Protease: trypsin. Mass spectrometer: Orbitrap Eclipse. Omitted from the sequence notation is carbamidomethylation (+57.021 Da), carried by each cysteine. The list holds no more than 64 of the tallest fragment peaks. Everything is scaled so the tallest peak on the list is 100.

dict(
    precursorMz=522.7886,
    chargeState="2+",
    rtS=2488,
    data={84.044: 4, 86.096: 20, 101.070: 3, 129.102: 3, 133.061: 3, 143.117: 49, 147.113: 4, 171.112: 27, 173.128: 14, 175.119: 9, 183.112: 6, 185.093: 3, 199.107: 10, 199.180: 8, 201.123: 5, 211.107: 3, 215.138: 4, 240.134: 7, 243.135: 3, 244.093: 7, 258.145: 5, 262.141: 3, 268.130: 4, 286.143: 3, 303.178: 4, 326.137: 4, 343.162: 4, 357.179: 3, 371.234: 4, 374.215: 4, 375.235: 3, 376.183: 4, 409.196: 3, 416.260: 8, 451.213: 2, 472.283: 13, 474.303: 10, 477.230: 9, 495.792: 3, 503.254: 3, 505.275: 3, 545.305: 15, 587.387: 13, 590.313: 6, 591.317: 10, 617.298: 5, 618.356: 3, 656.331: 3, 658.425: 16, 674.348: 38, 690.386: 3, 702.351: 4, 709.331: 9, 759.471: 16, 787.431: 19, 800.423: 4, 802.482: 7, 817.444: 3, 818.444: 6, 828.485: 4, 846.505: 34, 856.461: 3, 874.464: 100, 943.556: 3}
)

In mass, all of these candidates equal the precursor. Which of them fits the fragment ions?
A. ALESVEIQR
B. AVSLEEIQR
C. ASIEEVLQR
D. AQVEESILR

Best fit: B

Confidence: 99%
Matched peaks:
874.464: y7
143.117: a2
674.348: y5
171.112: b2
86.096: imm L/I
787.431: y6
545.305: y4
173.128: SL-CO internal
175.119: y1
416.260: y3
240.134: b3-H2O
183.112: SL-H2O internal
201.123: SL internal
258.145: b3
215.138: LE-CO internal
303.178: y2
84.044: imm E-H2O
101.070: imm Q
656.331: y5-H2O
243.135: LE internal
Probable co-eluting peptide: TPSTAIVLSR (2+, m/z 522.81): b2 199.107, y3 375.235, y4 474.303, y5 587.387, y6 658.425, y7 759.471, y8 846.505, y9 943.556